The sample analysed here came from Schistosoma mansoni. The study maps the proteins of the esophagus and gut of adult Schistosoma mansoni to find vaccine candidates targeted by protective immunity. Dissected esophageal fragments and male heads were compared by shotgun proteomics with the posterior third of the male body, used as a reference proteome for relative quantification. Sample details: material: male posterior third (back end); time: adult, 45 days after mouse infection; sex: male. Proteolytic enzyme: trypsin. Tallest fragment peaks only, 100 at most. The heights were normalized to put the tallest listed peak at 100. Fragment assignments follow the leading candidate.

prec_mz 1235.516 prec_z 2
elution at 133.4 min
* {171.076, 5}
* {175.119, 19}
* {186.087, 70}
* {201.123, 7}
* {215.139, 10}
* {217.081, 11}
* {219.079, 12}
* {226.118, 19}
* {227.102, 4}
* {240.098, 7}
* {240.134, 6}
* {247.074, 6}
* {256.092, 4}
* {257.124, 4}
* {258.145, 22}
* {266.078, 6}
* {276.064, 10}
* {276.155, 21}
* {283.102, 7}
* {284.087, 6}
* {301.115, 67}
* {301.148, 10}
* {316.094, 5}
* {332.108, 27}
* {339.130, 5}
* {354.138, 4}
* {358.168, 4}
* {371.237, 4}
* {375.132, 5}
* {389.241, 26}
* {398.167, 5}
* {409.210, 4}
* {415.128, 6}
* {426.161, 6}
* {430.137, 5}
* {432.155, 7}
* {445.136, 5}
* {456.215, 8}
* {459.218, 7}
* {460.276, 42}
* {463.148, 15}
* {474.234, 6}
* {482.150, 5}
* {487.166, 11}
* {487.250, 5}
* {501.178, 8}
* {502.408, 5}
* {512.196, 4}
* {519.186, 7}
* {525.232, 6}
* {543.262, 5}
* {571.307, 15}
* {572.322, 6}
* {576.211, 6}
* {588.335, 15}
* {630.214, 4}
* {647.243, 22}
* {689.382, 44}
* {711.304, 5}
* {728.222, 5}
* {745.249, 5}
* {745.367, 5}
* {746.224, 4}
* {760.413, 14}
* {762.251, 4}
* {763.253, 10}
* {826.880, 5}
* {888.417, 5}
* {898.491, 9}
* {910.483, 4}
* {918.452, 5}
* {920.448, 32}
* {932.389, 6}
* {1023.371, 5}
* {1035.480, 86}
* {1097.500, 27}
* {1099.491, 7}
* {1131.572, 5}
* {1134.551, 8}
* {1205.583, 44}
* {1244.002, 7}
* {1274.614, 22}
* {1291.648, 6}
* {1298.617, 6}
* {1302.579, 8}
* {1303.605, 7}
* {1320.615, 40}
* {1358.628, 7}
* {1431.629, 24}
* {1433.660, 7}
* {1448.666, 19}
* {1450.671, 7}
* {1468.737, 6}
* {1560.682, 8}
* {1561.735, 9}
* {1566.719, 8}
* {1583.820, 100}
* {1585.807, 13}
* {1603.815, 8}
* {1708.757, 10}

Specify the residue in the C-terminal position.
K (lysine).

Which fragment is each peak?
186.087 (b2) | 217.081 (int. SE) | 219.079 (int. MS) | 247.074 (int. DM) | 257.124 (int. QQ) | 258.145 (y2-H2O) | 276.064 (int. DC[+57.0215]) | 276.155 (y2) | 283.102 (b3-H2O) | 284.087 (b3-NH3) | 301.115 (b3) | 301.148 (int. ATQ) | 332.108 (int. SED) | 375.132 (int. DMQ) | 389.241 (y3) | 415.128 (b4-NH3) | 432.155 (b4) | 460.276 (y4) | 463.148 (int. DMSE) | 501.178 (b5-H2O) | 519.186 (b5) | 571.307 (y5-NH3) | 588.335 (y5) | 630.214 (b6-H2O) | 689.382 (y6) | 745.249 (b7-H2O) | 746.224 (b7-NH3) | 760.413 (y7) | 763.253 (b7) | 920.448 (y8) | 1035.480 (y9) | 1134.551 (y10) | 1205.583 (y11) | 1320.615 (y12) | 1431.629 (y13-NH3) | 1448.666 (y13)

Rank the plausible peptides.
NADMSEDMQQDAVDC[+57.0215]ATQALEK [99%]

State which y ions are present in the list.
y2, y3, y4, y5, y6, y7, y8, y9, y10, y11, y12 and y13.

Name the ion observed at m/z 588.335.
The ion observed at m/z 588.335 is y5. It represents the last 5 residues (QALEK), charge 1+.

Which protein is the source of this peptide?
Dynein light chain (A0A3Q0KV39), residues 10 to 31.

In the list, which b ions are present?
b2, b3, b4, b5 and b7.